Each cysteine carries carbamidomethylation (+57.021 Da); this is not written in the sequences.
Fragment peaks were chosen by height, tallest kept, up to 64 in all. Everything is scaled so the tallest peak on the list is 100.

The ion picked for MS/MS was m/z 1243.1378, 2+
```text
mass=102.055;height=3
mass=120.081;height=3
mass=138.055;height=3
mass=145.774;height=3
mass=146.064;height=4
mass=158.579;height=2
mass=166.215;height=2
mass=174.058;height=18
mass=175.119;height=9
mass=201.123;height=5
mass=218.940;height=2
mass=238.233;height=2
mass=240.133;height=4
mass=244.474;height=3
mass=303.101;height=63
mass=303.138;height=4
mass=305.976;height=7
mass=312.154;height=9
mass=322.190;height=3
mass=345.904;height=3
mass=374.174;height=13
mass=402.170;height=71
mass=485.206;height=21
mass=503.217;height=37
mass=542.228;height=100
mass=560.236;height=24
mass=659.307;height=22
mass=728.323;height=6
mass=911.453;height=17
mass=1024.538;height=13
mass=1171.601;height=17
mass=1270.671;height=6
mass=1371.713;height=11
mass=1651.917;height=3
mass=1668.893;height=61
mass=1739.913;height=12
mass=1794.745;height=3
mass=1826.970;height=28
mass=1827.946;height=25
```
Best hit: (ac)-MEVTGVSAPTVTVFISSSLNTFR
Assignment confidence: very high
Chemical formula: C110H177N27O36S
Calculated monoisotopic mass: 2484.2570 Da
Explained intensity: 88%
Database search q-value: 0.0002
From protein: Tubulin-folding cofactor B (TBCB, Q99426)
Location: 1-23
Residues whose order the peaks leave open: P9-V11, S16-T21
Ion assignments: imm E at 102.06 | imm F at 120.08 | a1 at 146.06 | b1 at 174.06 | y1 at 175.12 | internal VT at 201.12 | b2 at 303.10 | y2 at 322.19 | a3 at 374.17 | b3 at 402.17 | b4-H2O at 485.21 | b4 at 503.22 | b5-H2O at 542.23 | b5 at 560.24 | b6 at 659.31 | b7-H2O at 728.32 | y8 at 911.45 | y9 at 1024.54 | y10 at 1171.60 | y11 at 1270.67 | y12 at 1371.71 | y15 at 1668.89 | y16 at 1739.91 | y17 at 1826.97

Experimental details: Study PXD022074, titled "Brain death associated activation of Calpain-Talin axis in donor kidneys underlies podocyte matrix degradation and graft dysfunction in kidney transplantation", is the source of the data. Sample species: Homo sapiens. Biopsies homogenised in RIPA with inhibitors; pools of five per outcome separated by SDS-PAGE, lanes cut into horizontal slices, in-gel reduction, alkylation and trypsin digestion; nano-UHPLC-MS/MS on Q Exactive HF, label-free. Sample details: run type: fraction series; material: kidney cortex biopsy, pooled; fraction: gel slice 17. Digested with trypsin. The spectra were recorded on Q Exactive HF.